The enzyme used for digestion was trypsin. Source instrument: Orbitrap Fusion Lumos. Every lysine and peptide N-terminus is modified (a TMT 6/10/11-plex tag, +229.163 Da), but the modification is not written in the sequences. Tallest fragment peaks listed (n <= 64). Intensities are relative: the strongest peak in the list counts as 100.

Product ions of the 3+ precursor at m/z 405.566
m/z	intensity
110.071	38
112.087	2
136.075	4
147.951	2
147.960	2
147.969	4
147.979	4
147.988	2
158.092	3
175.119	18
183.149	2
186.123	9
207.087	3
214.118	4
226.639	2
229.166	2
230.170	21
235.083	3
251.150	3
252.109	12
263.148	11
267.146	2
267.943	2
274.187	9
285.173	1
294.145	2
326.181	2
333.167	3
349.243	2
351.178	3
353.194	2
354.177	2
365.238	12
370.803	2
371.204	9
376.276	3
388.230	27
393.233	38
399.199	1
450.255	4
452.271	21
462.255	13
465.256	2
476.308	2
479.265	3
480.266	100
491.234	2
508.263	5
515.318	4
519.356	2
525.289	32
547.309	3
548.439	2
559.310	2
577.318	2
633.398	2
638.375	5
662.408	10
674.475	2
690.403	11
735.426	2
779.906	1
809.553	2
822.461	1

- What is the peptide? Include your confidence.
  YSPLHNVR (confident)

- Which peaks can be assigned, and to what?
  175.12 is y(1) | 274.19 is y(2) | 388.23 is y(3) | 525.29 is y(4) | 263.15 is y(4)^2 | 638.38 is y(5) | 735.43 is y(6) | 822.46 is y(7) | 393.23 is b(1) | 480.27 is b(2) | 577.32 is b(3) | 690.40 is b(4) | 158.09 is y(1)-NH3 | 371.20 is y(3)-NH3 | 508.26 is y(4)-NH3 | 462.26 is b(2)-H2O | 559.31 is b(3)-H2O | 365.24 is a(1) | 452.27 is a(2) | 662.41 is a(4) | 186.12 is int NV-CO | 214.12 is int NV | 251.15 is int LH | 252.11 is int HN | 351.18 is int HNV | 110.07 is Imm-H | 112.09 is Imm-R-NH3 | 136.08 is Imm-Y | 230.17 is cleaved tag